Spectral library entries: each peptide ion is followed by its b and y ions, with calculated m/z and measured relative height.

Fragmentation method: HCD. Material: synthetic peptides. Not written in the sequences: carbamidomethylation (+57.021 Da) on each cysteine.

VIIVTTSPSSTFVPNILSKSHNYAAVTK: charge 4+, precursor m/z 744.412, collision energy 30
[147.113,5.0] y1
[213.160,94.0] b2
[248.160,11.0] y2
[326.244,32.0] b3
[347.229,4.0] y3
[418.266,4.0] y4
[425.312,8.0] b4
[489.303,4.0] y5
[495.754,1.0] y9^2+
[526.360,2.0] b5
[548.302,16.0] y15^3+
[581.325,2.0] y16^3+
[603.317,2.0] y11^2+
[652.366,2.0] y6
[659.859,7.0] y12^2+
[716.401,6.0] y13^2+
[754.402,36.0] y21^3+
[766.409,6.0] y7
[773.423,8.0] y14^2+
[783.413,9.0] y22^3+
[821.949,100.0] y15^2+
[850.778,2.0] y24^3+
[871.483,21.0] y16^2+
[903.468,5.0] y8
[945.018,19.0] y17^2+
[990.500,11.0] y9
[995.541,10.0] y18^2+
[1039.057,13.0] y19^2+
[1082.573,14.0] y20^2+
[1118.595,4.0] y10
[1131.100,38.0] y21^2+
[1205.627,7.0] y11
[1225.140,4.0] y23^2+
[1275.664,5.0] y24^2+
[1318.711,5.0] y12
[1642.891,8.0] y15

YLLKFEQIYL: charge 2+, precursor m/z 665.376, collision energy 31
[132.102,12.0] y1
[277.155,48.0] b2
[295.165,96.0] y2
[390.239,12.0] b3
[461.755,9.0] b7^2+
[665.402,35.0] b5
[794.445,19.0] b6
[922.503,100.0] b7
[1035.587,68.0] b8

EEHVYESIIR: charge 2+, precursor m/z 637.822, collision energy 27
[175.119,10.0] y1
[259.092,2.0] b2
[288.203,3.0] y2
[396.151,47.0] b3
[401.287,2.0] y3
[488.319,13.0] y4
[495.220,23.0] b4
[508.780,91.0] y8^2+
[573.301,10.0] y9^2+
[617.362,19.0] y5
[658.283,5.0] b5
[780.425,100.0] y6
[787.326,4.0] b6
[874.358,1.0] b7
[879.493,49.0] y7
[1016.552,9.0] y8
[1100.526,1.0] b9

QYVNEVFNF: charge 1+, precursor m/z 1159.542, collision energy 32
[280.129,20.9] y2
[292.129,100.0] b2
[391.198,93.0] b3
[427.198,16.3] y3
[505.241,18.6] b4
[634.283,53.5] b5
[733.352,20.9] b6

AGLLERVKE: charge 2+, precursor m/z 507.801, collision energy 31
[129.066,7.0] b2
[148.060,12.0] y1
[242.150,38.0] b3
[276.155,14.0] y2
[355.234,4.0] b4
[375.224,2.0] y3
[387.229,16.0] y6^2+
[434.274,3.0] b8^2+
[443.771,23.0] y7^2+
[472.282,28.0] y8^2+
[531.325,16.0] y4
[640.378,16.0] b6
[660.367,71.0] y5
[739.446,19.0] b7
[773.452,100.0] y6
[867.541,9.0] b8
[886.536,14.0] y7
[943.557,15.0] y8